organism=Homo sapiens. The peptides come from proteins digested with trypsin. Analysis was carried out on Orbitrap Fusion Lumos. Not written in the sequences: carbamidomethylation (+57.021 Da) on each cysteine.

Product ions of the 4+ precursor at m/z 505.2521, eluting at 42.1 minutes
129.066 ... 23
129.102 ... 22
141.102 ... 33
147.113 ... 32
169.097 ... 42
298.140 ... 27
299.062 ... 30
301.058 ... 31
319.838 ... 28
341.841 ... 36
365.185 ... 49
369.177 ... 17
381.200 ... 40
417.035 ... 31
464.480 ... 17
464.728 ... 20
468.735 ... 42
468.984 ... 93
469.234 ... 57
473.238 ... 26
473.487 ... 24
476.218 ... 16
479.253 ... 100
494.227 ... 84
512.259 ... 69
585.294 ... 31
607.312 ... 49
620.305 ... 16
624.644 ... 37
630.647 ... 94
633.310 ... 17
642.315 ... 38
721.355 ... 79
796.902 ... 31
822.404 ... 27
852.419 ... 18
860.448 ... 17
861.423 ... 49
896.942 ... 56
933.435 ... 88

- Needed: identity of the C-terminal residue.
  Lysine, i.e. K.

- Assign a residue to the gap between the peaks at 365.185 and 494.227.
  The distance between the peaks is 129.042, which fits the residue mass of glutamate (E), 129.043.

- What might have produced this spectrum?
  GAPAEAGKEQKETNIESMK (confident)

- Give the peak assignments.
  b2 = 129.066; y1-H2O = 129.102; internal AP-CO = 141.102; y1 = 147.113; internal AP = 169.097; internal PAE = 298.140; y3 = 365.185; internal APAE = 369.177; y17^4 = 473.238; y17^4 isotope = 473.487; y4-H2O = 476.218; y4 = 494.227; y5 = 607.312; y17^3 = 630.647; y6 = 721.355; y14^2 = 796.902; y7 = 822.404; y15-H2O^2 = 852.419; y15^2 = 861.423; y16^2 = 896.942; y8-H2O = 933.435